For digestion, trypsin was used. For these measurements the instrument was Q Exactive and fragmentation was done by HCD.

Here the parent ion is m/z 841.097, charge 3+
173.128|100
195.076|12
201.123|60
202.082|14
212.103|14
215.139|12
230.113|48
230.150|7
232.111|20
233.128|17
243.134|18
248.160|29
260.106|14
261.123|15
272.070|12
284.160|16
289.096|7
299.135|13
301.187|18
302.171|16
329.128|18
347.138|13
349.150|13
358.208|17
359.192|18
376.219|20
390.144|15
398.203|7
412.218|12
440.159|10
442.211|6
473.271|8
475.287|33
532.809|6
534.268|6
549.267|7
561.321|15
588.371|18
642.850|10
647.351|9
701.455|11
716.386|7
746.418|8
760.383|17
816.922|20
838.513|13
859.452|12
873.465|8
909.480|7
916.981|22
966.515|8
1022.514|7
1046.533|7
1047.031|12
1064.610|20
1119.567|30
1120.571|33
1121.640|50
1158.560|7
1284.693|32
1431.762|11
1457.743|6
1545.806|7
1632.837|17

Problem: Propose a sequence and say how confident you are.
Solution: SLTQC[+57.0215]VSISNFYGPEHLIVQTK
How sure: very high, 99%

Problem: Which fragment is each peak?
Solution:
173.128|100 [a2+]
195.076|12 [?]
201.123|60 [b2+]
202.082|14 [int(SN)]
212.103|14 [int(TQ-H2O)]
215.139|12 [int(LT)]
230.113|48 [int(TQ)]
230.150|7 [y2-H2O+]
232.111|20 [int(C[+57.0215]V-CO)]
233.128|17 [?]
243.134|18 [?]
248.160|29 [y2+]
260.106|14 [int(C[+57.0215]V)]
261.123|15 [?]
272.070|12 [?]
284.160|16 [b3-H2O+]
289.096|7 [int(QC[+57.0215])]
299.135|13 [?]
301.187|18 [?]
302.171|16 [b3+]
329.128|18 [int(C[+57.0215]VS-H2O)]
347.138|13 [int(C[+57.0215]VS)]
349.150|13 [int(SNF)]
358.208|17 [y3-H2O+]
359.192|18 [y3-NH3+]
376.219|20 [y3+]
390.144|15 [int(TQC[+57.0215])]
398.203|7 [?]
412.218|12 [b4-H2O+]
440.159|10 [?]
442.211|6 [?]
473.271|8 [?]
475.287|33 [y4+]
532.809|6 [y9++]
534.268|6 [?]
549.267|7 [?]
561.321|15 [y10++]
588.371|18 [y5+]
642.850|10 [y11++]
647.351|9 [?]
701.455|11 [y6+]
716.386|7 [y12++]
746.418|8 [?]
760.383|17 [?]
816.922|20 [y14++]
838.513|13 [y7+]
859.452|12 [?]
873.465|8 [y15++]
909.480|7 [?]
916.981|22 [y16++]
966.515|8 [y17++]
1022.514|7 [?]
1046.533|7 [y18++]
1047.031|12 [y18++ M+1]
1064.610|20 [y9+]
1119.567|30 [?]
1120.571|33 [?]
1121.640|50 [y10+]
1158.560|7 [?]
1284.693|32 [y11+]
1431.762|11 [y12+]
1457.743|6 [?]
1545.806|7 [y13+]
1632.837|17 [y14+]

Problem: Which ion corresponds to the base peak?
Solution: Identity of m/z 173.128: a2+ - the first 2 residues (SL), charge 1+, minus CO.